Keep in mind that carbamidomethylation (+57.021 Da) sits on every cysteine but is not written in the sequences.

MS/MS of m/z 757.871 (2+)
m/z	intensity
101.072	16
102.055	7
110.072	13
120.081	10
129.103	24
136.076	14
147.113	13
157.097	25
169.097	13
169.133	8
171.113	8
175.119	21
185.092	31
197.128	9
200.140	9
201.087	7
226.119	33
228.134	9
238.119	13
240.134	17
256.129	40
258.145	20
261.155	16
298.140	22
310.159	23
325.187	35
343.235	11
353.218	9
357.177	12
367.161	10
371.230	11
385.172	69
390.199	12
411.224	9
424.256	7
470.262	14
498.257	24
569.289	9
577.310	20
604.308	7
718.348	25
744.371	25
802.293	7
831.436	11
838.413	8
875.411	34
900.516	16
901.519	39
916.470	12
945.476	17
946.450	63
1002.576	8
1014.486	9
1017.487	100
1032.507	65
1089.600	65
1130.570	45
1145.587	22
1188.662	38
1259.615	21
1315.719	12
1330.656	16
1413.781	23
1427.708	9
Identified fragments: 147.113 is y1 +K, 261.155 is y3 +GG, 390.199 is y4 +E, 744.371 is y5 +K[Biotin], 875.411 is y6 +M, 946.450 is y7 +A, 1017.487 is y8 +A, 1130.570 is y9 +I, 1259.615 is y10 +E, 1330.656 is y11 +A, 1427.708 is y12 +P, 185.092 is b2 +SP, 256.129 is b3 +A, 385.172 is b4 +E, 498.257 is b5 +I, 569.289 is b6 +A, 129.103 is y1-H2O, 238.119 is b3-H2O, 367.161 is b4-H2O, 157.097 is a2, 228.134 is a3, 357.177 is a4, 470.262 is a5, 169.097 is internal-PA, 201.087 is internal-AE, 298.140 is internal-PAE, 411.224 is internal-PAEI, 102.055 is immonium E
Potential peptides:
#1 SPAEIAAMK[Biotin]EGGK	90%
Matched intensity: 51%
Cleavages seen: 11 of 12
From protein: Katanin p60 ATPase-containing subunit A1 (KATNA1, Q38CB9)
Position in protein: 628-640
Protein's organism: Trypanosoma brucei
Measured neutral mass: 1513.727 Da
Residues whose order the peaks leave open: none

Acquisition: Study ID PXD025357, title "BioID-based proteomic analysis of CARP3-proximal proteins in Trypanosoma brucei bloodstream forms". organism=Trypanosoma brucei. Conditions of this sample: material: cells; time: bloodstream form. Digestion was done with trypsin. Recorded on Q Exactive. These are deconvoluted peaks, so an ion of higher charge, the precursor included, can appear at its 1+ m/z.